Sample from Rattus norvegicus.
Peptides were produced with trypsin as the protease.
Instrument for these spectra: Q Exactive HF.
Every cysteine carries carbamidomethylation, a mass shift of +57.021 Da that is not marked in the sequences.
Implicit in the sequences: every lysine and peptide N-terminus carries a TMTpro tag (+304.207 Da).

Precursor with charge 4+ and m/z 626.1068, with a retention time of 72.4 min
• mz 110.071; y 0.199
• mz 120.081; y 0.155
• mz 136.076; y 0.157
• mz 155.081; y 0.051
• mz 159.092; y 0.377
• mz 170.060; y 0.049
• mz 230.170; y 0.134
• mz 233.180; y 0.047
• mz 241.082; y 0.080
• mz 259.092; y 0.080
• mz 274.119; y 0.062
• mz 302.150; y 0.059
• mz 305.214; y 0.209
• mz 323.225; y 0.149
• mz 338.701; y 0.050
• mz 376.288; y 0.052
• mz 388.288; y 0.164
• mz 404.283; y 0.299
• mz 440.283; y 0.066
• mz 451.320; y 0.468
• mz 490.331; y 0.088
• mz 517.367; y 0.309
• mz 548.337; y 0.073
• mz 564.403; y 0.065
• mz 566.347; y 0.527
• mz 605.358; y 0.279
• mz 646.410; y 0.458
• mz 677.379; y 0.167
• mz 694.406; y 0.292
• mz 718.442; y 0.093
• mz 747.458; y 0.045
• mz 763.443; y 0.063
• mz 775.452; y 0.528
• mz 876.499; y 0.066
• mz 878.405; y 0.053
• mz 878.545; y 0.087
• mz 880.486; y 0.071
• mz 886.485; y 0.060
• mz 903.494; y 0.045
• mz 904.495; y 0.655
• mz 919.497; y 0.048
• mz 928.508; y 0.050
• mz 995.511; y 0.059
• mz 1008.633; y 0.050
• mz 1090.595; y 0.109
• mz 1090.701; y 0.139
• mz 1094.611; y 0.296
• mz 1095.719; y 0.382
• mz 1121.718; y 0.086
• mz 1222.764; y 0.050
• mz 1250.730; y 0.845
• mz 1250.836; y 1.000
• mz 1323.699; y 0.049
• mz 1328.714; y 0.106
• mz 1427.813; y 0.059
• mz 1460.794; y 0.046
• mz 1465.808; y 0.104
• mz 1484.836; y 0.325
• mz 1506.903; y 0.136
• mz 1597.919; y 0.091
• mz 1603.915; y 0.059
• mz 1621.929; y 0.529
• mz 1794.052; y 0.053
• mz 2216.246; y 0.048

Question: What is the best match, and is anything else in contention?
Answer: VLEEELGKDWQDK, very high, 99%

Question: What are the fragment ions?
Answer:
y1 +K	451.320
y2 +D	566.347
y3 +Q	694.406
y4 +W	880.486
y5 +D	995.511
y6 +K	1427.813
y7 +G	1484.836
y8 +L	1597.919
y10²⁺ +EE	928.508
b1 +V	404.283
b2 +L	517.367
b3 +E	646.410
b4 +E	775.452
b5 +E	904.495
b8 +LGK	1506.903
b9 +D	1621.929
y2-H2O	548.337
y3-NH3	677.379
y3-H2O²⁺	338.701
y10-H2O²⁺	919.497
b5-H2O	886.485
b9-H2O	1603.915
a1	376.288
a4	747.458
a5	876.499
int EE-H2O	241.082
int EE	259.092
int GK	490.331
int GKD	605.358
int LGKD	718.442
W immonium	159.092
whole tag	305.214

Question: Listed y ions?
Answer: y1, y2, y3, y4, y5, y6, y7, y8 and y10.

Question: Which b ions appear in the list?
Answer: b1, b2, b3, b4, b5, b8 and b9.

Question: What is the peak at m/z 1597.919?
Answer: The signal at m/z 1597.919 corresponds to y8, namely the last 8 residues (LGKDWQDK), charge 1+.